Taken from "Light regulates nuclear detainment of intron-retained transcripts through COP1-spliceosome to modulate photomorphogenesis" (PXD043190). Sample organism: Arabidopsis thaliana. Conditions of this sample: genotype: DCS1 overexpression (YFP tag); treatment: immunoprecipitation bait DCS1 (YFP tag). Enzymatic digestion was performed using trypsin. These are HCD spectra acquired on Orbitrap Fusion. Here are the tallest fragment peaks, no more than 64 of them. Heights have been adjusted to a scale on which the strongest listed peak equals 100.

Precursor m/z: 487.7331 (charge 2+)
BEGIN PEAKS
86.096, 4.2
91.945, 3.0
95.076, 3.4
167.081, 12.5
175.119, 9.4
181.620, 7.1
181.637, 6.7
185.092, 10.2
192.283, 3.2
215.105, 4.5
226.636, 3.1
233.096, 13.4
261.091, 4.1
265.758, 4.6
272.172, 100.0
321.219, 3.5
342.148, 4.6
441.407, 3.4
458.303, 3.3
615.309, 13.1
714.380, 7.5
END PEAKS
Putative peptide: EMVDIDPR
Estimated probability: 0.98
Calculated monoisotopic mass: 973.4539 Da | Explained intensity: 72% | Bonds covered: 4 of 7 | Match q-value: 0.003 | Stretches of unproven order: E1-M2, D4-D6
Peak labels:
BEGIN PEAKS
86.096, 4.2 = immonium L/I
91.945, 3.0 = unassigned
95.076, 3.4 = unassigned
167.081, 12.5 = unassigned
175.119, 9.4 = y1
181.620, 7.1 = unassigned
181.637, 6.7 = unassigned
185.092, 10.2 = unassigned
192.283, 3.2 = unassigned
215.105, 4.5 = VD internal
226.636, 3.1 = unassigned
233.096, 13.4 = a2
261.091, 4.1 = b2
265.758, 4.6 = unassigned
272.172, 100.0 = y2
321.219, 3.5 = unassigned
342.148, 4.6 = b3-H2O
441.407, 3.4 = unassigned
458.303, 3.3 = unassigned
615.309, 13.1 = y5
714.380, 7.5 = y6
END PEAKS